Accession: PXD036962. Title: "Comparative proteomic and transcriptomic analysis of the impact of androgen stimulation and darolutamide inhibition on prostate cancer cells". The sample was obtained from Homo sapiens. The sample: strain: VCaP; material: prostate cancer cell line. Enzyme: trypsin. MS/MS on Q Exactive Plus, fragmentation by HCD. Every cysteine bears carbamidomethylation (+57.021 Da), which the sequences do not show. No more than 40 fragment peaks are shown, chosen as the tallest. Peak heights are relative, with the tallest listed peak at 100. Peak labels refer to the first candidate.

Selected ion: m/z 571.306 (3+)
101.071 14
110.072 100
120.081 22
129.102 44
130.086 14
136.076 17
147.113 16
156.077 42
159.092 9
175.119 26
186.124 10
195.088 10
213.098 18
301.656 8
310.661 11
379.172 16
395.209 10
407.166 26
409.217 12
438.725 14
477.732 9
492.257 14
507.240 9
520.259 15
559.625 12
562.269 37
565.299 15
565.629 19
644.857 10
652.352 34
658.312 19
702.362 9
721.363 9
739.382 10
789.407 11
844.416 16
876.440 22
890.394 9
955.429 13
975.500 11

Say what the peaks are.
{"156.077": "y1 +H", "213.098": "y2 +G", "409.217": "y4 +PV", "652.352": "y6 +SR", "789.407": "y7 +H", "395.209": "y7²⁺", "876.440": "y8 +S", "438.725": "y8²⁺", "975.500": "y9 +V", "644.857": "y12²⁺ +ITV", "195.088": "y2-H2O", "407.166": "b4-NH3", "520.259": "b5-NH3", "310.661": "b6-H2O²⁺", "101.071": "a1", "565.299": "p-H2O³⁺", "565.629": "p-NH3³⁺", "110.072": "imm. H"}

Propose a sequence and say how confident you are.
QGTHITVVSHSRPVGH
Match confidence: confident

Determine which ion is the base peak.
For m/z 110.072, the assignment is imm. H: the immonium ion of histidine.

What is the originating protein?
Pyruvate dehydrogenase E1 component subunit beta, mitochondrial (PDHB, P11177), residues 233 to 248.

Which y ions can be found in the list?
y1, y2, y4, y6, y7, y8, y9 and y12.

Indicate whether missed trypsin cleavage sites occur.
Missed sites: 0.